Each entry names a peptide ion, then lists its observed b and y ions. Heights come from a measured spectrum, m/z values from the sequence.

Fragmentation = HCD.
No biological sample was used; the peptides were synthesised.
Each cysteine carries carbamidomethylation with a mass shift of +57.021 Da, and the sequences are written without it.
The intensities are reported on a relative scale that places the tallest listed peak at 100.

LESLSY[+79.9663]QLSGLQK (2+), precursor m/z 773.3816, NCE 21
(147.113,14) [y1]
(243.134,31) [b2]
(275.171,14) [y2]
(330.166,21) [b3]
(388.255,5) [y3]
(443.250,12) [b4]
(445.277,26) [y4]
(530.282,8) [b5]
(532.309,36) [y5]
(552.260,8) [y9 2+]
(608.802,14) [y10 2+]
(645.393,15) [y6]
(652.318,100) [y11 2+]
(716.840,9) [y12 2+]
(901.370,11) [b7]
(1014.454,18) [b8]
(1016.481,28) [y8]
(1101.486,11) [b9]
(1103.513,69) [y9]
(1158.508,5) [b10]
(1216.597,15) [y10]
(1271.592,10) [b11]
(1303.629,34) [y11]
(1399.651,10) [b12]

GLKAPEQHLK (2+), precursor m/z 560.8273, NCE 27
(147.113,5) [y1]
(171.113,4) [b2]
(260.197,5) [y2]
(299.208,10) [b3]
(370.245,55) [b4]
(376.208,3) [y6 2+]
(397.256,4) [y3]
(411.727,2) [y7 2+]
(431.233,10) [b8 2+]
(475.775,49) [y8 2+]
(487.775,9) [b9 2+]
(525.314,5) [y4]
(532.317,3) [y9 2+]
(596.340,2) [b6]
(654.357,2) [y5]
(724.399,2) [b7]
(751.410,100) [y6]
(822.447,59) [y7]
(861.458,4) [b8]
(950.542,9) [y8]
(974.542,4) [b9]

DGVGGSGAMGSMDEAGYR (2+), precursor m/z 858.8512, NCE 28
(173.056,3) [b2]
(175.119,8) [y1]
(272.124,10) [b3]
(329.146,4) [b4]
(338.182,3) [y2]
(386.167,5) [b5]
(395.204,14) [y3]
(466.241,11) [y4]
(473.199,7) [b6]
(530.221,3) [b7]
(558.726,2) [y10 2+]
(595.283,12) [y5]
(601.258,14) [b8]
(666.271,2) [y13 2+]
(694.782,7) [y14 2+]
(710.310,15) [y6]
(723.293,19) [y15 2+]
(732.298,8) [b9]
(772.827,6) [y16 2+]
(789.320,2) [b10]
(841.351,20) [y7]
(928.383,22) [y8]
(985.404,100) [y9]
(1116.445,64) [y10]
(1187.482,17) [y11]
(1244.503,39) [y12]
(1331.536,16) [y13]
(1388.557,12) [y14]
(1445.578,20) [y15]

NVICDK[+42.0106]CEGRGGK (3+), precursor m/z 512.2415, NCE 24
(214.119,14) [b2]
(327.203,2) [b3]
(467.232,2) [y8 2+]
(524.746,3) [y9 2+]
(604.761,27) [y10 2+]
(661.303,100) [y11 2+]
(666.295,2) [b11 2+]
(710.837,3) [y12 2+]

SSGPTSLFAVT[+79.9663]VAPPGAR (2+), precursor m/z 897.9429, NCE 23
(175.119,4) [y1]
(400.230,5) [y4]
(497.283,100) [y5]
(568.320,32) [y6]
(630.309,8) [b7]
(667.389,4) [y7]
(777.378,8) [b8]
(810.911,15) [y16 2+]
(848.403,25) [y8]
(947.471,23) [y9]
(1018.508,18) [y10]
(1165.577,18) [y11]
(1227.566,8) [b12]
(1278.661,7) [y12]
(1298.603,29) [b13]

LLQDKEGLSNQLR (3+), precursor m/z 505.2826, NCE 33
(175.119,31) [y1]
(227.175,36) [b2]
(288.203,16) [y2]
(309.172,4) [y5 2+]
(355.234,2) [b3]
(416.262,20) [y3]
(522.793,36) [y9 2+]
(530.305,35) [y4]
(580.307,38) [y10 2+]
(617.337,100) [y5]
(644.336,62) [y11 2+]
(700.878,60) [y12 2+]
(730.421,13) [y6]
(784.420,11) [b7]
(787.442,78) [y7]
(897.504,2) [b8]
(916.485,49) [y8]
(1044.580,11) [y9]
(1159.607,9) [y10]

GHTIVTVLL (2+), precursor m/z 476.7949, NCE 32
(132.102,92) [y1]
(195.088,23) [b2]
(245.186,100) [y2]
(296.135,42) [b3]
(305.171,8) [b6 2+]
(409.219,50) [b4]
(508.288,60) [b5]
(609.336,94) [b6]
(708.404,81) [b7]
(821.488,13) [b8]

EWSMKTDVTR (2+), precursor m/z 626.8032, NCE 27
(175.119,34) [y1]
(276.167,7) [y2]
(316.129,16) [b2]
(360.206,9) [y6 2+]
(375.235,31) [y3]
(403.161,17) [b3]
(425.726,9) [y7 2+]
(469.242,67) [y8 2+]
(490.262,14) [y4]
(562.282,50) [y9 2+]
(591.310,67) [y5]
(719.405,57) [y6]
(763.344,3) [b6]
(850.445,36) [y7]
(878.371,9) [b7]
(937.477,100) [y8]

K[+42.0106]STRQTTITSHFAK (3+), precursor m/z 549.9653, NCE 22
(147.113,7) [y1]
(218.150,50) [y2]
(258.145,5) [b2]
(345.682,19) [y6 2+]
(365.218,5) [y3]
(372.704,27) [b6 2+]
(402.224,21) [y7 2+]
(423.227,53) [b7 2+]
(452.748,7) [y8 2+]
(479.769,24) [b8 2+]
(502.277,7) [y4]
(503.272,7) [y9 2+]
(530.293,28) [b9 2+]
(589.309,26) [y5]
(642.339,7) [b11 2+]
(643.352,4) [b5]
(690.357,100) [y6]
(695.875,29) [y12 2+]
(739.392,27) [y13 2+]
(744.400,14) [b6]
(751.392,33) [b13 2+]
(803.441,49) [y7]
(845.448,38) [b7]
(904.489,18) [y8]
(958.532,7) [b8]

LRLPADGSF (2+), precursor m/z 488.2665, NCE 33
(166.086,100) [y1]
(240.668,3) [b4 2+]
(253.118,24) [y2]
(270.192,17) [b2]
(310.140,3) [y3]
(333.700,6) [b6 2+]
(362.211,4) [b7 2+]
(383.277,18) [b3]
(405.727,4) [b8 2+]
(480.329,2) [b4]
(551.366,24) [b5]
(593.257,4) [y6]
(666.393,62) [b6]
(723.415,66) [b7]
(810.447,59) [b8]
(862.442,3) [y8]

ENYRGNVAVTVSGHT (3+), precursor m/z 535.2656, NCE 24
(120.066,11) [y1]
(244.093,2) [b2]
(250.627,3) [y5 2+]
(257.124,6) [y2]
(301.151,12) [y6 2+]
(314.146,11) [y3]
(350.685,13) [y7 2+]
(367.664,4) [b6 2+]
(401.178,45) [y4]
(417.199,35) [b7 2+]
(452.717,36) [b8 2+]
(500.246,43) [y5]
(502.251,15) [b9 2+]
(552.775,12) [b10 2+]
(601.294,100) [y6]
(620.279,2) [b5]
(645.826,2) [b12 2+]
(680.852,5) [y13 2+]
(700.362,57) [y7]
(734.322,11) [b6]
(771.400,13) [y8]
(833.390,19) [b7]
(904.427,40) [b8]
(1003.496,12) [b9]
(1104.543,1) [b10]